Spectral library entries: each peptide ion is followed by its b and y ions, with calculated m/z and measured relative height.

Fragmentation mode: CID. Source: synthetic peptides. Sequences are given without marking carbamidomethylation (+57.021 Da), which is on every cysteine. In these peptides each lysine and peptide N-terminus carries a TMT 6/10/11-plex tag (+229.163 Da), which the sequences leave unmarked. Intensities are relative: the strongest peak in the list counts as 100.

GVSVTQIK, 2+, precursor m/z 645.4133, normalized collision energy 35
BEGIN PEAKS
• 287.19 20 (b1+)
• 359.74 3 (y4++)
• 376.28 100 (y1+)
• 386.26 39 (b2+)
• 473.29 35 (b3+)
• 489.36 36 (y2+)
• 502.32 2 (y7++)
• 572.36 44 (b4+)
• 617.42 39 (y3+)
• 673.41 21 (b5+)
• 718.47 74 (y4+)
• 801.47 51 (b6+)
• 817.53 22 (y5+)
• 904.57 66 (y6+)
• 914.55 53 (b7+)
• 1003.63 12 (y7+)
END PEAKS

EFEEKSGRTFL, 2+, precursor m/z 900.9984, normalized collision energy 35
BEGIN PEAKS
• 359.21 21 (b1+)
• 506.28 12 (b2+)
• 519.32 16 (y7++)
• 536.32 6 (y4+)
• 561.32 3 (b5++)
• 583.84 23 (y8++)
• 593.34 11 (y5+)
• 604.83 2 (b6++)
• 633.34 8 (b7++)
• 635.32 40 (b3+)
• 648.36 5 (y9++)
• 680.37 17 (y6+)
• 711.39 60 (b8++)
• 721.90 90 (y10++)
• 761.92 20 (b9++)
• 764.37 41 (b4+)
• 835.45 100 (b10++)
• 1037.63 40 (y7+)
• 1121.62 15 (b5+)
• 1166.67 33 (y8+)
• 1208.66 5 (b6+)
• 1265.68 4 (b7+)
• 1295.72 14 (y9+)
• 1442.78 21 (y10+)
END PEAKS

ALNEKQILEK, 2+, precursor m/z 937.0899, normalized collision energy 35
BEGIN PEAKS
• 301.21 7 (b1+)
• 376.28 44 (y1+)
• 414.29 8 (b2+)
• 505.32 24 (y2+)
• 507.82 1 (b5++)
• 528.33 8 (b3+)
• 571.85 7 (b6++)
• 608.91 33 (y6++)
• 618.40 33 (y3+)
• 628.39 13 (b7++)
• 657.38 23 (b4+)
• 673.43 7 (y7++)
• 684.93 24 (b8++)
• 730.45 12 (y8++)
• 731.49 22 (y4+)
• 749.46 43 (b9++)
• 786.99 45 (y9++)
• 859.55 100 (y5+)
• 1014.63 18 (b5+)
• 1142.69 28 (b6+)
• 1216.80 35 (y6+)
• 1255.78 33 (b7+)
• 1345.85 11 (y7+)
• 1368.86 28 (b8+)
• 1459.89 21 (y8+)
• 1497.90 41 (b9+)
• 1572.97 11 (y9+)
END PEAKS

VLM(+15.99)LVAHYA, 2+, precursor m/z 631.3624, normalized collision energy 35
BEGIN PEAKS
• 253.12 4 (y2+)
• 329.24 3 (b1+)
• 390.18 16 (y3+)
• 442.32 3 (b2+)
• 461.21 7 (y4+)
• 467.25 1 (y8++)
• 505.31 69 (b7++)
• 560.28 5 (y5+)
• 586.84 100 (b8++)
• 589.36 7 (b3+)
• 702.44 6 (b4+)
• 801.51 23 (b5+)
• 872.55 49 (b6+)
• 933.49 2 (y8+)
• 1009.61 6 (b7+)
END PEAKS

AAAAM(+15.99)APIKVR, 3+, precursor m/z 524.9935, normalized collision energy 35
BEGIN PEAKS
• 175.12 52 (y1+)
• 274.19 7 (y2+)
• 301.21 21 (b1+)
• 316.23 2 (y3++)
• 372.24 21 (b2+)
• 421.29 79 (y5++)
• 443.28 48 (b3+)
• 456.81 43 (y6++)
• 514.32 88 (b4+)
• 530.33 5 (y7++)
• 565.85 10 (y8++)
• 601.37 21 (y9++)
• 631.45 14 (y3+)
• 636.89 33 (y10++)
• 650.40 38 (b9++)
• 661.35 24 (b5+)
• 699.93 100 (b10++)
• 732.39 38 (b6+)
• 744.53 5 (y4+)
• 841.58 38 (y5+)
• 912.62 5 (y6+)
END PEAKS

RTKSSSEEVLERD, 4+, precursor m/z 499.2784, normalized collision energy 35
BEGIN PEAKS
• 266.64 2 (y4++)
• 290.15 12 (y2+)
• 311.21 1 (b4+++)
• 316.17 1 (y5++)
• 340.22 2 (b5+++)
• 369.23 7 (b6+++)
• 412.24 38 (b7+++)
• 419.19 17 (y3+)
• 455.26 100 (b8+++)
• 466.31 50 (b4++)
• 487.32 10 (b2+)
• 488.73 49 (y8++)
• 525.98 19 (b10+++)
• 532.27 43 (y4+)
• 536.95 1 (y12+++)
• 553.34 3 (b6++)
• 568.99 41 (b11+++)
• 575.76 1 (y10++)
• 617.86 12 (b7++)
• 631.34 21 (y5+)
• 682.38 42 (b8++)
• 731.92 22 (b9++)
• 754.39 1 (y11++)
• 760.38 12 (y6+)
• 788.46 5 (b10++)
• 804.92 1 (y12++)
• 889.43 1 (y7+)
END PEAKS

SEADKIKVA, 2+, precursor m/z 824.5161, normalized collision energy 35
BEGIN PEAKS
• 317.20 4 (b1+)
• 446.24 12 (b2+)
• 495.29 3 (b5++)
• 508.87 100 (y5++)
• 517.28 5 (b3+)
• 546.38 21 (y3+)
• 551.83 4 (b6++)
• 566.38 4 (y6++)
• 601.90 23 (y7++)
• 632.31 76 (b4+)
• 659.47 11 (y4+)
• 666.42 7 (y8++)
• 730.46 98 (b7++)
• 779.99 64 (b8++)
• 989.57 15 (b5+)
• 1016.72 71 (y5+)
• 1102.65 19 (b6+)
• 1131.75 7 (y6+)
• 1202.79 13 (y7+)
• 1331.83 5 (y8+)
END PEAKS

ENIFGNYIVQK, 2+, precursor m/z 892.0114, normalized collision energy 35
BEGIN PEAKS
• 359.21 23 (b1+)
• 376.28 36 (y1+)
• 473.26 51 (b2+)
• 504.33 48 (y2+)
• 586.34 57 (b3+)
• 603.40 64 (y3+)
• 655.89 1 (y9++)
• 716.49 36 (y4+)
• 733.41 53 (b4+)
• 790.43 18 (b5+)
• 879.55 21 (y5+)
• 904.47 30 (b6+)
• 993.59 16 (y6+)
• 1050.61 68 (y7+)
• 1067.54 54 (b7+)
• 1180.62 63 (b8+)
• 1197.68 100 (y8+)
• 1279.69 54 (b9+)
• 1310.77 16 (y9+)
• 1407.75 36 (b10+)
• 1424.81 32 (y10+)
END PEAKS

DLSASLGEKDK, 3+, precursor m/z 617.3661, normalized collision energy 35
BEGIN PEAKS
• 345.20 18 (b1+)
• 376.28 47 (y1+)
• 424.78 19 (y3++)
• 458.28 9 (b2+)
• 489.31 4 (y4++)
• 491.30 8 (y2+)
• 517.82 14 (y5++)
• 545.31 11 (b3+)
• 574.36 10 (y6++)
• 653.39 8 (y8++)
• 680.40 9 (b9++)
• 696.91 24 (y9++)
• 703.38 10 (b5+)
• 737.91 100 (b10++)
• 753.45 37 (y10++)
• 816.47 6 (b6+)
• 848.56 92 (y3+)
• 873.49 4 (b7+)
• 977.60 1 (y4+)
• 1002.53 9 (b8+)
• 1034.62 4 (y5+)
• 1147.71 1 (y6+)
• 1234.74 2 (y7+)
END PEAKS